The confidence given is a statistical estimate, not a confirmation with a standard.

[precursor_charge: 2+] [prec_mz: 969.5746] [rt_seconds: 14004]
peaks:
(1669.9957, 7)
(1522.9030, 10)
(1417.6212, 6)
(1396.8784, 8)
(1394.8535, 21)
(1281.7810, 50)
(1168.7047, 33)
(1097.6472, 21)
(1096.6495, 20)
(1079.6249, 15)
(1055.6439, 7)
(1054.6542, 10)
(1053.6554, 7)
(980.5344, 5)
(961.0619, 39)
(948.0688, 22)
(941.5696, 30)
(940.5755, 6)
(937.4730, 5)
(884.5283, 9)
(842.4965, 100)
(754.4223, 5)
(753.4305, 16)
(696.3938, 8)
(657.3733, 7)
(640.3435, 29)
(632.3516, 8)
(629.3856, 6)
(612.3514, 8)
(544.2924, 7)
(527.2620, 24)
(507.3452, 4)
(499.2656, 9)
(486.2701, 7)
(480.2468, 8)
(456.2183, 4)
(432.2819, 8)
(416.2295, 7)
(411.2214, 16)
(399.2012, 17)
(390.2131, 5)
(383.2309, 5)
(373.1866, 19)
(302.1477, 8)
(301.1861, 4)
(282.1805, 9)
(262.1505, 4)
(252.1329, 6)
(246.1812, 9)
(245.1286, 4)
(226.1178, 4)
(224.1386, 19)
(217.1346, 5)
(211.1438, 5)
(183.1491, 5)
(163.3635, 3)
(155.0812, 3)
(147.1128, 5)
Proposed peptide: (+43.01)-KPFGAILNLVPLAESVVK - secure
Elemental formula: C91H152N22O24
Theoretical neutral mass: 1937.1350 Da
Mass error: -0.2 ppm
Intensity explained: 77%
Protein match: Thymidine kinase, cytosolic (TK1, P04183)
Position in protein: 131-148
Species: Homo sapiens
Neutral mass: 1937.135 Da
Residues the ladder does not order: K1-P2, G4-A5, P11-L12, A13-E14, S15-V16
Labelled peaks: 842.4965 is y8 | 1281.7810 is y12 | 961.0619 is parent-NH3 2+ | 1168.7047 is y11 | 941.5696 is y9 | 640.3435 is b6-NH3 | 527.2620 is b5-NH3 | 1097.6472 is b10 isotope | 1394.8535 is y13 | 1096.6495 is b10 | 373.1866 is PFGA internal | 399.2012 is b3-NH3 | 753.4305 is b7-NH3 | 411.2214 is PLAE internal | 1079.6249 is b10-NH3 | 1522.9030 is y15 | 1054.6542 is y10 | 282.1805 is PLA internal | 246.1812 is y2 | 632.3516 is y6 | 432.2819 is y4 | 302.1477 is PFG internal | 486.2701 is PFGAI internal | 1669.9957 is y16 | 657.3733 is b6 | 544.2924 is b5 | 416.2295 is b3 | 252.1329 is b2-NH3 | 211.1438 is PL internal | 147.1128 is y1 | 183.1491 is PL-CO internal | 217.1346 is PF-CO internal | 245.1286 is PF internal | 456.2183 is b4-NH3

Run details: Taxon: Homo sapiens. Recorded for this sample: strain: LoVo. Protein cleavage by trypsin. Fragmentation: HCD.